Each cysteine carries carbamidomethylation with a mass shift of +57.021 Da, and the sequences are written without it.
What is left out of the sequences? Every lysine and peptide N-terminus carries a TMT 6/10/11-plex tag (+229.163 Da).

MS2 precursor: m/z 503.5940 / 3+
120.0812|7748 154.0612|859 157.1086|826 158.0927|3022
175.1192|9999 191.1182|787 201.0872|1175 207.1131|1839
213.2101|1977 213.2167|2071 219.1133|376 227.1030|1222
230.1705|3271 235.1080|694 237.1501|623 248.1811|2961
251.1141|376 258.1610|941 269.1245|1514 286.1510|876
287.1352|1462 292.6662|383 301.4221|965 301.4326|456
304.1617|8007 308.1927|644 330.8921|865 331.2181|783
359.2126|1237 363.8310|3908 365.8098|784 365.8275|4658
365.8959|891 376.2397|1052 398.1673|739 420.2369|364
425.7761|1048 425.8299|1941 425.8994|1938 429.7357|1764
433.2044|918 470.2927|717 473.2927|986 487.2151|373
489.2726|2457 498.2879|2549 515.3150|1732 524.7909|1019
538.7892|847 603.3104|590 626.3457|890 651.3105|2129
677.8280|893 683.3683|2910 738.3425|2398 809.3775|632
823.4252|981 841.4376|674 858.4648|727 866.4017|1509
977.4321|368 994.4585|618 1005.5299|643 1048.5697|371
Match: ERQGASFAEER
Confidence: 99%
Chemical formula: C60[13C]4H102N19[15N]O22
Error: +1.3 ppm
Intensity explained: 62%
Species: Mus musculus
Order not shown by the fragments: none
Fragment ions: 120.0812 [Imm-F], 157.1086 [y1-H2O], 158.0927 [y1-NH3], 175.1192 [y1], 191.1182 [FA-CO internal], 201.0872 [AE internal], 207.1131 [SF-CO internal], 219.1133 [FA internal], 230.1705 [cleaved tag], 235.1080 [SF internal], 258.1610 [b2^2], 286.1510 [y2-H2O], 287.1352 [y2-NH3], 304.1617 [y2], 331.2181 [a1], 359.2126 [b1], 429.7357 [b6^2], 433.2044 [y3], 487.2151 [y4-NH3], 498.2879 [b2-NH3], 515.3150 [b2], 538.7892 [b8^2], 603.3104 [b9^2], 626.3457 [b3-NH3], 651.3105 [y5], 683.3683 [b4-NH3], 738.3425 [y6], 809.3775 [y7], 841.4376 [b6-NH3], 858.4648 [b6], 866.4017 [y8], 977.4321 [y9-NH3], 994.4585 [y9], 1005.5299 [b7]

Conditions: The specimen is from Mus musculus. Sample details: run type: fraction series; material: hippocampus; time: 12 months of age; extract: RIPA-insoluble fraction (8 M urea, 2% SDS); tmt mix: wild type and N40K transgenic; fraction: 15. The sample was digested using trypsin. MS2 spectra: HCD, acquired on Q Exactive HF.